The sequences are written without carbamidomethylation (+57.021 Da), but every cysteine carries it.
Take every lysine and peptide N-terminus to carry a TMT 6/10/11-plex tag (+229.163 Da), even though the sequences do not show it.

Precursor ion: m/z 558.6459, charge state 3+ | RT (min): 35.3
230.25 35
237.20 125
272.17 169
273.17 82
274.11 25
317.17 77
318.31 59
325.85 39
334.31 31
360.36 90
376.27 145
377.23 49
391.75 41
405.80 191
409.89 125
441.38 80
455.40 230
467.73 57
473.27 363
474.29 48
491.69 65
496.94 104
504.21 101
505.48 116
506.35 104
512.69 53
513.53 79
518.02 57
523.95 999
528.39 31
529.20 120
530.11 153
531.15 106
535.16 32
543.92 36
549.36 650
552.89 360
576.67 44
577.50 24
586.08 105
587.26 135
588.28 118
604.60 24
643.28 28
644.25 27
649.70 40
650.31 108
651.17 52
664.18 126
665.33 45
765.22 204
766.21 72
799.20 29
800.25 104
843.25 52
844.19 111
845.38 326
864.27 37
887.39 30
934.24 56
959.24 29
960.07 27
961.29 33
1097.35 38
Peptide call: LGIHCVTCQK
Estimated probability: 99%
Runners-up: none found
Mods: only the fixed ones
Calculated mass: 1672.9159 Da
Bond coverage: 6 of 9
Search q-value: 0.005
Fragment ions:
y1 376.27
y2 504.21
y3 664.18
y4 765.22
y5 864.27
y6^2 512.69
b4 650.31
b5^2 405.80
b6^2 455.40
b7^2 505.48
b8^2 586.08
b9^2 649.70
b7-18^2 496.94
precursor-18^3 552.89
y1 M+1 377.23
b4 M+1 651.17
y3 M+1 665.33
y4 M+1 766.21

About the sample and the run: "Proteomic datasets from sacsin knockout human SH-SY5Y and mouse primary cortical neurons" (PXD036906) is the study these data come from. Material from Mus musculus was analysed. The proteins had been digested by trypsin. Fragmentation method: CID. The fragment scans are low resolution (about ±0.5 m/z).